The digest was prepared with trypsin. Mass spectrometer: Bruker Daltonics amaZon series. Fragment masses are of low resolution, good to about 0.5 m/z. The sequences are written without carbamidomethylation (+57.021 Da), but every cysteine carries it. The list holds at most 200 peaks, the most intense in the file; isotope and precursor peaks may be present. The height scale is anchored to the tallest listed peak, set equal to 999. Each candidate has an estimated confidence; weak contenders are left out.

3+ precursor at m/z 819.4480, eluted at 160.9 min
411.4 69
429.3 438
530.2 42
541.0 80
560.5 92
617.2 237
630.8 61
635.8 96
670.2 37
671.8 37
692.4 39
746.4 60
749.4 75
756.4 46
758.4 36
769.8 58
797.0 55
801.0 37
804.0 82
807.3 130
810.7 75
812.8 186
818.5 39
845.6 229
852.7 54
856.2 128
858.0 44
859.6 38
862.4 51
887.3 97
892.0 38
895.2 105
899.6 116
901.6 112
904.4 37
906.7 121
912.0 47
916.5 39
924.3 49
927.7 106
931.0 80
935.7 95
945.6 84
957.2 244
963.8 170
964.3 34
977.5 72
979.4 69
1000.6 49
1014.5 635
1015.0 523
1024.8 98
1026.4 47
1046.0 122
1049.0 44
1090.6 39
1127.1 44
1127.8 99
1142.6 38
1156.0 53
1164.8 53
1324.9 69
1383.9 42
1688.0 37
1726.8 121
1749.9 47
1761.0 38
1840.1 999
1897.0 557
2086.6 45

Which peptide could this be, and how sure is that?
  LAEKELCDVVLIDIVEGMPQGK, confident, 99%

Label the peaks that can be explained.
411.4 (y4-H2O) | 429.3 (y4) | 560.5 (y5) | 617.2 (y6) | 635.8 (b11++) | 692.4 (b12++) | 746.4 (y7) | 749.4 (y14++) | 758.4 (y20+++) | 807.3 (y15++) | 845.6 (y8) | 856.2 (b15++) | 887.3 (y16++) | 1014.5 (b18++) | 1127.1 (b20++) | 1156.0 (b21++) | 1383.9 (b12) | 1840.1 (b16) | 1897.0 (b17)

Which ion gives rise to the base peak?
At m/z 1840.1 the ion is b16, which denotes the first 16 residues (LAEKELCDVVLIDIVE), charge 1+.

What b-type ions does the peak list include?
b11, b12, b15, b16, b17, b18, b20 and b21.

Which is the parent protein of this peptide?
Malate dehydrogenase (mdh1, A0A975BMF4), residues 21 to 42.